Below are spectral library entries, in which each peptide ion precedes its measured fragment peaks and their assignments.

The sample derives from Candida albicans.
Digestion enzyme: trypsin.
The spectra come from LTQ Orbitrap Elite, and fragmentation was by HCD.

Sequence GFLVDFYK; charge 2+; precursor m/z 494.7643
120.082 ... 100.0 = imm F
129.103 ... 37.9 = y1-H2O
177.103 ... 32.9 = a2
136.077 ... 32.6 = imm Y
110.072 ... 27.3
147.114 ... 22.8 = y1
175.120 ... 19.5
201.125 ... 16.9
130.087 ... 14.6 = y1-NH3
671.345 ... 11.2 = y5
310.178 ... 9.9 = y2
205.099 ... 9.2 = b2
185.166 ... 8.8 = internal-LV-CO
572.274 ... 8.7 = y4
157.134 ... 8.0
159.092 ... 7.6
235.108 ... 7.6 = internal-DF-CO
187.145 ... 7.4
215.140 ... 7.4
144.082 ... 7.4
104.054 ... 7.3
204.136 ... 7.2
784.426 ... 6.9 = y6
183.150 ... 6.9
102.056 ... 6.7
173.129 ... 6.7
132.081 ... 6.3
328.187 ... 6.2 = internal-LVD
213.160 ... 6.0 = internal-LV
185.130 ... 5.9
130.066 ... 5.9
214.120 ... 5.8
171.114 ... 5.6
243.134 ... 5.5
457.245 ... 5.4 = y3
283.146 ... 5.3
199.182 ... 5.3
197.130 ... 5.2
143.119 ... 5.1
101.072 ... 4.9
141.103 ... 4.7
155.082 ... 4.7
183.114 ... 4.5
158.094 ... 4.5
186.125 ... 4.5
233.166 ... 4.5
229.120 ... 4.4
532.275 ... 4.3 = b5
263.103 ... 4.3 = internal-DF
193.099 ... 4.2
260.198 ... 4.1
199.088 ... 4.0
187.109 ... 4.0
159.077 ... 3.9
362.173 ... 3.7 = internal-VDF
199.109 ... 3.6
126.056 ... 3.4
169.134 ... 3.4
115.087 ... 3.4
103.055 ... 3.3
456.253 ... 3.3
211.145 ... 3.3
116.072 ... 3.3
251.151 ... 3.3
ID confidence: secure

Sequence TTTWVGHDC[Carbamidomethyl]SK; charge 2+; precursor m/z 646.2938
129.103 ... 100.0 = y1-H2O
214.120 ... 90.9
703.286 ... 80.1 = y6
157.098 ... 61.5
802.356 ... 60.4 = y7
130.087 ... 53.4 = y1-NH3
1004.530 ... 53.0
461.275 ... 51.0
788.456 ... 47.9
257.162 ... 44.7
159.092 ... 42.4 = imm W
689.388 ... 41.6
286.140 ... 41.0 = b3-H2O
185.093 ... 40.6 = b2-H2O
1189.615 ... 39.3
275.209 ... 34.9
175.108 ... 33.2 = a2
560.344 ... 31.6
147.114 ... 31.1 = y1
595.312 ... 30.5
394.178 ... 25.8 = y3
917.499 ... 25.1
509.205 ... 24.8 = y4
1089.484 ... 24.1 = y9
260.141 ... 23.7
988.437 ... 23.4 = y8
288.137 ... 21.5
186.088 ... 20.8
217.083 ... 20.0
240.135 ... 19.8
273.121 ... 19.4
203.104 ... 19.3 = b2
110.072 ... 17.3 = imm H
285.157 ... 16.9
545.243 ... 16.8 = y9²⁺
1132.587 ... 16.7
141.066 ... 15.4
502.768 ... 15.1
567.305 ... 14.5
129.067 ... 14.3
268.131 ... 13.9
462.284 ... 13.6
310.116 ... 13.0 = internal-GHD
472.222 ... 12.4 = b4-H2O
596.305 ... 11.6
566.800 ... 11.0
261.156 ... 11.0
229.119 ... 10.2
648.322 ... 10.2
159.078 ... 9.9
473.233 ... 9.7
483.221 ... 9.6
201.124 ... 9.3
234.146 ... 9.2 = y2
501.233 ... 9.0
316.152 ... 8.8
255.110 ... 8.8
384.153 ... 8.7
183.113 ... 8.6
102.056 ... 8.6
402.168 ... 8.4
586.301 ... 8.3
445.198 ... 8.3
671.375 ... 8.3
ID confidence: secure